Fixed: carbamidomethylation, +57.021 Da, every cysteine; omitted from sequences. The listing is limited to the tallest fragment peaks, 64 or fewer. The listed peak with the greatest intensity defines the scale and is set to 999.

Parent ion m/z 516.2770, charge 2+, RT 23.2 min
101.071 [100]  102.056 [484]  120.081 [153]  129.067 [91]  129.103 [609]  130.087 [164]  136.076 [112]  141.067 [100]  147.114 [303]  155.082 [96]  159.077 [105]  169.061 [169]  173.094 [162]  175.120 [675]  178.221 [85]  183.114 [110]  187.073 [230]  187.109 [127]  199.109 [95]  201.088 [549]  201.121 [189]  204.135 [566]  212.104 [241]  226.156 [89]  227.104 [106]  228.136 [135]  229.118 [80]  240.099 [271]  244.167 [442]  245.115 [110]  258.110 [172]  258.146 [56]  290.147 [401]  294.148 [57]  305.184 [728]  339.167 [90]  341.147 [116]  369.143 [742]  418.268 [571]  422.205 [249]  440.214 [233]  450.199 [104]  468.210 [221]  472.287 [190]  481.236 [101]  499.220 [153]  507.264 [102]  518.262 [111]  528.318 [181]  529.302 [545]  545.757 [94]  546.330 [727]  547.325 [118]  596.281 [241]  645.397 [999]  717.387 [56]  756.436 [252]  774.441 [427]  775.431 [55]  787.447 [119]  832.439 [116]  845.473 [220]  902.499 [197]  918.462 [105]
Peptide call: EGAEVQLTGK
Certainty: very strong, 99%
Mods: none
Monoisotopic mass: 1030.5295 Da
Bonds covered: 9 of 9
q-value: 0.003
Observed mass: 1030.539 Da
Residues the ladder does not order: none
Annotated peaks:
imm(Q)	101.071
a_1	102.056
int(GA)	129.067
y_1-H2O	129.103
y_1-NH3	130.087
y_1	147.114
a_2	159.077
b_2-H2O	169.061
int(AE-CO)	173.094
b_2	187.073
y_2-NH3	187.109
int(AE)	201.088
int(EV-CO)	201.121
y_2	204.135
int(VQ)	228.136
int(EV)	229.118
b_3-H2O	240.099
b_3	258.110
y_3	305.184
b_4-H2O	369.143
y_4	418.268
b_5-H2O	468.210
prec-H2O++	507.264
y_5-H2O	528.318
y_5-NH3	529.302
y_5	546.330
y_5 isotope	547.325
y_6	645.397
y_7-H2O	756.436
y_7	774.441
y_8	845.473
y_9	902.499

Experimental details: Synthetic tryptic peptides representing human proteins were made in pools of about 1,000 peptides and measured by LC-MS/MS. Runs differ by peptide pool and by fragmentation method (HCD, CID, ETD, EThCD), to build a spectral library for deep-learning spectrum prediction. Instrument: Orbitrap Fusion ETD; fragmentation: HCD. The sample consists of synthetic peptides.